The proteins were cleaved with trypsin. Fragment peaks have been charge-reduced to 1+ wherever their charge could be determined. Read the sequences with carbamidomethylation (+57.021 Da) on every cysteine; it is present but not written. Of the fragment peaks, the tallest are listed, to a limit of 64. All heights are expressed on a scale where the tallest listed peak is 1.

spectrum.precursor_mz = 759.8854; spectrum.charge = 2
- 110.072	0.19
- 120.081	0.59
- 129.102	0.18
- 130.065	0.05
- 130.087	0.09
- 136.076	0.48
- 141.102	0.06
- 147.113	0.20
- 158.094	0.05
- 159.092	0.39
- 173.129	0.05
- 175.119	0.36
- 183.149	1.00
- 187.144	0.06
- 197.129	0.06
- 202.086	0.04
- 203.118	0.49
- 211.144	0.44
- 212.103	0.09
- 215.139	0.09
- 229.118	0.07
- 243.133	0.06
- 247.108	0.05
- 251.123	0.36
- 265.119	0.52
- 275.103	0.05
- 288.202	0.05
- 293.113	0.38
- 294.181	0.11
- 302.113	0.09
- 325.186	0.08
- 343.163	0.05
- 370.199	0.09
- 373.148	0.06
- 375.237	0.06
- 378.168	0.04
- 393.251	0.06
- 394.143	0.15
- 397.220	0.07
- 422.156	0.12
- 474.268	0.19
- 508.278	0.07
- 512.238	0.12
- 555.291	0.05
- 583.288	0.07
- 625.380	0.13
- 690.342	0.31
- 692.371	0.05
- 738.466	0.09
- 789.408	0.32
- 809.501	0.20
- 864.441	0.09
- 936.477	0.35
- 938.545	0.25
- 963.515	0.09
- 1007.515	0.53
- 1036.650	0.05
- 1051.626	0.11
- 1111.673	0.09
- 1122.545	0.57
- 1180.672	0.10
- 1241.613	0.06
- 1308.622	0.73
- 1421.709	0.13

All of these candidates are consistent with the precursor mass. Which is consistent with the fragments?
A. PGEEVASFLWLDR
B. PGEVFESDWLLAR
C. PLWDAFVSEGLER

C

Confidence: high
Assigned peaks: imm F (120.081), y1-NH3 (158.094), imm W (159.092), y1 (175.119), a2 (183.149), b2 (211.144), int. LE-CO (215.139), int. LE (243.133), int. WD (302.113), int. WDA (373.148), b3 (397.220), y4 (474.268), a5 (555.291), b5 (583.288), y6 (690.342), y7 (789.408), y8 (936.477), y9 (1007.515), y10 (1122.545), y11 (1308.622), y12 (1421.709)